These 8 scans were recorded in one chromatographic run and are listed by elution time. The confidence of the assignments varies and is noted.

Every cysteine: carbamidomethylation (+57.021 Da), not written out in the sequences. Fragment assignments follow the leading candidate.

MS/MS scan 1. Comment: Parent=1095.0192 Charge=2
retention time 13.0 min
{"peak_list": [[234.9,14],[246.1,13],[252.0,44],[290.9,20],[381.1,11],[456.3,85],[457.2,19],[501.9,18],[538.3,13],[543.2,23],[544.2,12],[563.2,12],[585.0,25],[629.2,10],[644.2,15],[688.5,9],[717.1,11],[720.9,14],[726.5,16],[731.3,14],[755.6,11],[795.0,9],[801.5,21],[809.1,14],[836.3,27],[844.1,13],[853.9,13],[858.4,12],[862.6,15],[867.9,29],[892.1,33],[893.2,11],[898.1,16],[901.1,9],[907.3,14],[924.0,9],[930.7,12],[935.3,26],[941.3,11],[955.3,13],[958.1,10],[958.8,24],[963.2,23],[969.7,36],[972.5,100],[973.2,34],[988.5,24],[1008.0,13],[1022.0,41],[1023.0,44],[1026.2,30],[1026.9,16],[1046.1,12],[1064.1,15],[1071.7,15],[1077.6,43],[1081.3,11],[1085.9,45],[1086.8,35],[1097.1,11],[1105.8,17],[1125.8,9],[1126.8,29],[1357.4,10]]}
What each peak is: no ion series assigned
Match: no confident match

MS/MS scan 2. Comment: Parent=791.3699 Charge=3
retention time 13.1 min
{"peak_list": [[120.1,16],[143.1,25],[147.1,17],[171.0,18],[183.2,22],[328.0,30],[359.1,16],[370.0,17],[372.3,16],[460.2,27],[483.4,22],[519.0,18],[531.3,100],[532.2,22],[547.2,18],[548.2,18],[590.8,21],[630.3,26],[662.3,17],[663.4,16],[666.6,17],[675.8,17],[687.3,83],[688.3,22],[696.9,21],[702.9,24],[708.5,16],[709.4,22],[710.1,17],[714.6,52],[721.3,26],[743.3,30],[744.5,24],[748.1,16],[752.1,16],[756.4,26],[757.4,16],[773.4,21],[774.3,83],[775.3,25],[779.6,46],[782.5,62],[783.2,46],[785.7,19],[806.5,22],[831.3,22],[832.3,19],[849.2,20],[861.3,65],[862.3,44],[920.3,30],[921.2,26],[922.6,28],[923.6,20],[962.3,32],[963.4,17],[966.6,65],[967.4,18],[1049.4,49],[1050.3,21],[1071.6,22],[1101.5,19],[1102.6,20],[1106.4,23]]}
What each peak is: y3 = 359.1 | y4 = 460.2 | y5 = 531.3 | y6 = 630.3 | y7 = 687.3 | y8 = 774.3 | y9 = 861.3 | y10 = 962.3 | y11 = 1049.4 | y12 = 1106.4 | y20 2+ = 966.6 | y22 2+ = 1071.6 | y22 3+ = 714.6 | b3 = 328.0 | b13 2+ = 662.3 | b15 2+ = 756.4 | b14-H2O 2+ = 696.9 | y5 M+1 = 532.2 | y7 M+1 = 688.3 | y8 M+1 = 775.3 | y9 M+1 = 862.3 | y10 M+1 = 963.4 | y11 M+1 = 1050.3
Match: DDPLSSHKEEGAGSTSSGVATSPR
Certainty: secure

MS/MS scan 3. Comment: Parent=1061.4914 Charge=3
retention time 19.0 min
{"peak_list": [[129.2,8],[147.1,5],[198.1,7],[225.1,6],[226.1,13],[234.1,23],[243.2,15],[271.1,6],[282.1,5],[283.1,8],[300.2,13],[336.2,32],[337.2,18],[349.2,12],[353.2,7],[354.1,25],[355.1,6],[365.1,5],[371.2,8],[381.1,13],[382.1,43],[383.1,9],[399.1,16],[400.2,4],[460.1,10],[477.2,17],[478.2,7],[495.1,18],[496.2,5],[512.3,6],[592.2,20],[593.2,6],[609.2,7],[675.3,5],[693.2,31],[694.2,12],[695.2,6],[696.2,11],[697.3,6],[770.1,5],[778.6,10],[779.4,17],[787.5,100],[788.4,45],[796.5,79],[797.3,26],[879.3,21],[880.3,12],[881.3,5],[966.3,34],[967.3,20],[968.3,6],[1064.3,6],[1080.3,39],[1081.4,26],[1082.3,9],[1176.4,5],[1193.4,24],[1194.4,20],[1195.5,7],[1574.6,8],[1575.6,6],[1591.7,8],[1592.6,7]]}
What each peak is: no ion series assigned
Match: unidentified

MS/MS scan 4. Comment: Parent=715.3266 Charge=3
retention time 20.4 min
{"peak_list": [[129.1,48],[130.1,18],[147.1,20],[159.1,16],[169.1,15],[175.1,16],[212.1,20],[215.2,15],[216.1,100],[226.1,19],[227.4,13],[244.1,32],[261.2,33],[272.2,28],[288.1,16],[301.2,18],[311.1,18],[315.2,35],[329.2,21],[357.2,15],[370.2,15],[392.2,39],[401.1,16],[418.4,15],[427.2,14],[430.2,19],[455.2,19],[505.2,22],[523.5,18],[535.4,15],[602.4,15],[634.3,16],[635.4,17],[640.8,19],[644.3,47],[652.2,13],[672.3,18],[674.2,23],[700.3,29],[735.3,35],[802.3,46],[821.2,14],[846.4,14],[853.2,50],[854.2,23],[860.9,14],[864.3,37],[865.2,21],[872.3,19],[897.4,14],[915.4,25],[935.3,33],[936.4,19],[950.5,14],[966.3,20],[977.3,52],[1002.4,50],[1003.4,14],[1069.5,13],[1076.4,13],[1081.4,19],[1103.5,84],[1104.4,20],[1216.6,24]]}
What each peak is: y1 = 147.1 | y2 = 261.2 | y3 = 392.2 | y4 = 505.2 | y5 = 634.3 | y6 = 735.3 | y7 = 864.3 | y8 = 935.3 | b5 = 652.2 | b6 2+ = 370.2 | b7 = 853.2 | b7 2+ = 427.2 | b8 = 966.3 | b9 = 1081.4 | b11 2+ = 640.8 | y1-H2O = 129.1 | y7-H2O = 846.4 | b7 M+1 = 854.2 | y7 M+1 = 865.2 | y8 M+1 = 936.4
Match: KFDM(ox)NSNIDQAETEIMNK
Certainty: secure

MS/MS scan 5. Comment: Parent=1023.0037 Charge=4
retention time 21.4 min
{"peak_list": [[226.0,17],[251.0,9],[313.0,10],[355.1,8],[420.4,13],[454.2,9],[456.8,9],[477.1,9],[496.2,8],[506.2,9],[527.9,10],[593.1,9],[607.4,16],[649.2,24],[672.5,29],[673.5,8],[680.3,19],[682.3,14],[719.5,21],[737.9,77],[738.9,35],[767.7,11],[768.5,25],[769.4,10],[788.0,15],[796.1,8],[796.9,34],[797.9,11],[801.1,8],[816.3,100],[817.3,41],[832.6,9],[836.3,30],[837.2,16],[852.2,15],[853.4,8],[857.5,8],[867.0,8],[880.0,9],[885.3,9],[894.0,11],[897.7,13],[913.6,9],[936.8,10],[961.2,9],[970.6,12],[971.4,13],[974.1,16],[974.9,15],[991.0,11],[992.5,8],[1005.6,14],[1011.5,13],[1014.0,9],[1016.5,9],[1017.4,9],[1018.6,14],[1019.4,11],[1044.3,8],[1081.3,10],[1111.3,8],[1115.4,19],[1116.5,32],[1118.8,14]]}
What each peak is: y4 = 506.2 | y5 = 593.1 | y6 = 680.3 | y8 = 836.3 | y10 = 992.5 | y14 2+ = 719.5 | y16 2+ = 816.3 | y22 2+ = 1115.4 | b6 = 649.2 | precursor-H2O 4+ = 1018.6 | y8 M+1 = 837.2
Match: HSPAQQPGGNQQLPPPPQQSSPQAPPPQGYGVGVSSPYAR
Certainty: probable

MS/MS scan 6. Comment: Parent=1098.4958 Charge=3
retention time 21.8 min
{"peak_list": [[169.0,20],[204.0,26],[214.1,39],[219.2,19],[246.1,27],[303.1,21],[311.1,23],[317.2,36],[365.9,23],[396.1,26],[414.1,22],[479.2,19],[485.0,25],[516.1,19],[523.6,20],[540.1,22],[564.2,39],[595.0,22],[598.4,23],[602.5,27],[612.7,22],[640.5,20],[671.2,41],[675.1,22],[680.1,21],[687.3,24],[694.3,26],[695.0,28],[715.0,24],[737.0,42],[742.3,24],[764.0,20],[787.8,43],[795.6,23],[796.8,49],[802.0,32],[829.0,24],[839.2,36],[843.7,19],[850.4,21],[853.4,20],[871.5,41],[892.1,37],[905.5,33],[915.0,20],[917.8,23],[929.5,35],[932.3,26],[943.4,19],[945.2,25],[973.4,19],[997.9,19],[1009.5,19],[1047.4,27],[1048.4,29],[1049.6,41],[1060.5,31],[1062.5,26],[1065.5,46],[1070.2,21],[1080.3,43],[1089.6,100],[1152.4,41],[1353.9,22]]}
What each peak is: no ion series assigned
Match: none found

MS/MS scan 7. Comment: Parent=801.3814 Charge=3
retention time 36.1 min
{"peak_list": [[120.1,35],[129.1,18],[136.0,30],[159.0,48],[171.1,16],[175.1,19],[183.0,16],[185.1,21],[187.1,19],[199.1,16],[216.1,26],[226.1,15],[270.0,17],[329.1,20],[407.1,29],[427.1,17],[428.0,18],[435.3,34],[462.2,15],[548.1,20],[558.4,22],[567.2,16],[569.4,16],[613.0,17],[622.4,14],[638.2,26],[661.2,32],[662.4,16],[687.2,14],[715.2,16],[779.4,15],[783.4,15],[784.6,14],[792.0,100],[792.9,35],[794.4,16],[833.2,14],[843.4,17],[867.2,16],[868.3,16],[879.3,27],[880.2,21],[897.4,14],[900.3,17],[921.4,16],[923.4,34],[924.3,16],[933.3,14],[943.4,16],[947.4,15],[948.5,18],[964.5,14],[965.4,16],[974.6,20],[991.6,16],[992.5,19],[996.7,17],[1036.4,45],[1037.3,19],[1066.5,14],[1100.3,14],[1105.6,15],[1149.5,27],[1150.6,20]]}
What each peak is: no ion series assigned
Match: not identified

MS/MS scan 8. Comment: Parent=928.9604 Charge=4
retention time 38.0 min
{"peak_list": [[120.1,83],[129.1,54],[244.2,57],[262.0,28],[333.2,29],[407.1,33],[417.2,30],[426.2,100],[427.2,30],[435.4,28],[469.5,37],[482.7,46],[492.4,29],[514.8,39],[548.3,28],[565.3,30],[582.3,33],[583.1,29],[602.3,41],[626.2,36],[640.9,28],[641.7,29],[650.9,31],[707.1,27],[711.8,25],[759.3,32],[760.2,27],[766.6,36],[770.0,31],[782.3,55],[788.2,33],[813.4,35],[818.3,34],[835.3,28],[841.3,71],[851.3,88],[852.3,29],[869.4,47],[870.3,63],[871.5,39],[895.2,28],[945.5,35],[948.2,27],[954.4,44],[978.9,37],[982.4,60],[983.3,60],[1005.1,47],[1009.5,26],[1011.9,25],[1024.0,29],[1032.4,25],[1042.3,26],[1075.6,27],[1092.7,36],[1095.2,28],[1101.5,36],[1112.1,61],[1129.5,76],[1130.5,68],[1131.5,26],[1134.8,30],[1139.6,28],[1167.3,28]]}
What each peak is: no ion series assigned
Match: no peptide assigned

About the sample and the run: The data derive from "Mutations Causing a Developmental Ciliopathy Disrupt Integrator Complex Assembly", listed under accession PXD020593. Species in the dataset: Drosophila melanogaster and Homo sapiens. Experimental condition: strain: S2. The sample was digested using trypsin. Analysis was carried out on Orbitrap Fusion. Expect fragment mass errors of up to 0.5 m/z.